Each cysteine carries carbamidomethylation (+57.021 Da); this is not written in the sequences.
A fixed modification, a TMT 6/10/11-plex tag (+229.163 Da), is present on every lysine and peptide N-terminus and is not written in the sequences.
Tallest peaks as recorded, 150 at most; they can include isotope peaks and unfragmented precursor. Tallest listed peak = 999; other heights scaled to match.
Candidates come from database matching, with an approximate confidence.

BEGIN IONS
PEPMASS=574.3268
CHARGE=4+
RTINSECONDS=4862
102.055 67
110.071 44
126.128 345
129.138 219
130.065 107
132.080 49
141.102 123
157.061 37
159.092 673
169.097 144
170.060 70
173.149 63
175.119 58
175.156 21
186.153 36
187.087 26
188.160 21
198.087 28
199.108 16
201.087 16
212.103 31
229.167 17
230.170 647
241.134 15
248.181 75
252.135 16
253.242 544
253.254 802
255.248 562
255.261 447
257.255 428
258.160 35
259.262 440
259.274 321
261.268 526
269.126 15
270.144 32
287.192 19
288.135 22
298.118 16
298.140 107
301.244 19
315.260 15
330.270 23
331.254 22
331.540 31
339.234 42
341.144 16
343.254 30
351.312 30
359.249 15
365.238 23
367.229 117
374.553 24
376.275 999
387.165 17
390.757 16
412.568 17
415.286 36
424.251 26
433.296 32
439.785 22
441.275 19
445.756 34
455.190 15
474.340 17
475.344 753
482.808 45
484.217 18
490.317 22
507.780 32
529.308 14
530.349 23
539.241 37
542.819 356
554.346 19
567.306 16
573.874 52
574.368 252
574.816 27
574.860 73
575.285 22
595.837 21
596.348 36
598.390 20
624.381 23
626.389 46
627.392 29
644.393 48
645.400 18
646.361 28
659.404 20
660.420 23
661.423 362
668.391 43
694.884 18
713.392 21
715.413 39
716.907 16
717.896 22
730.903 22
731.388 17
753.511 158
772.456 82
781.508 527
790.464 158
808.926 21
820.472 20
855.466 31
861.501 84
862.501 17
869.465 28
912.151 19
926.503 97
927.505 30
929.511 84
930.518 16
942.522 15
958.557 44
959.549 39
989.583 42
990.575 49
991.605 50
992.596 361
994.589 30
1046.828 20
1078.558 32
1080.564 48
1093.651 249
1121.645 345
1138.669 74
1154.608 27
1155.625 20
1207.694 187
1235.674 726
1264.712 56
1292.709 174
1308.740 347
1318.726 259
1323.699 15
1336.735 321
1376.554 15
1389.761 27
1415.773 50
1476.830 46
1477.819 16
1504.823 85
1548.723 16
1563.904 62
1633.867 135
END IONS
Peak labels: 376.275 y1, 475.344 y2, 661.423 y3, 790.464 y4, 861.501 y5, 958.557 y6, 367.229 b1, 424.251 b2, 781.508 b3, 439.785 b4²⁺, 992.596 b5, 331.540 b5³⁺, 1121.645 b6, 374.553 b6³⁺, 412.568 b7³⁺, 1336.735 b8, 1504.823 b10, 1633.867 b11, 359.249 y1-NH3, 644.393 y3-NH3, 772.456 y4-H2O, 1155.625 y8-H2O, 1318.726 b8-H2O, 1415.773 b9-H2O, 808.926 b11-NH3²⁺, 339.234 a1, 753.511 a3, 1093.651 a6, 1308.740 a8, 1476.830 a10, 141.102 internal PA-CO, 169.097 internal PA, 199.108 internal TP, 201.087 internal AE, 212.103 internal PN, 252.135 internal TPA-H2O, 270.144 internal TPA, 298.140 internal PAE, 341.144 internal PNE, 387.165 internal AEW, 415.286 internal GK, 455.190 internal PNEN, 484.217 internal PAEW, 102.055 immonium E, 110.071 immonium H, 159.092 immonium W, 230.170 tag ion, 126.128 reporter ion, 129.138 reporter ion, 645.400 y3-NH3 isotope, 862.501 y5 isotope
Hits:
- HGKPNENTPAEWVK (0.99)
PTMs: only the fixed ones
Molecular formula: C95[13C]12H167N24[15N]3O28
Theoretical neutral mass: 2293.2788 Da
Explained intensity: 49%
Backbone bonds with an ion: 13 of 13
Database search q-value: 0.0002
Protein: Uncharacterized protein (MGAL_10B092275B, A0A8B6CLZ5)
Residues: 418-431
Organism: Mytilus galloprovincialis
Order taken from the database: none

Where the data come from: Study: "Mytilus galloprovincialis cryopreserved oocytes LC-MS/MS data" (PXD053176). Sampled organism(s): Mytilus galloprovincialis. The sample: material: oocytes; multiplexed conditions: seawater control, DMSO 1.5 M, ethylene glycol 1.5 M, each cryoprotectant with flash freezing or monitored slow freezing; fraction: 5. The proteins had been digested by trypsin. MS instrument: LTQ Orbitrap Elite.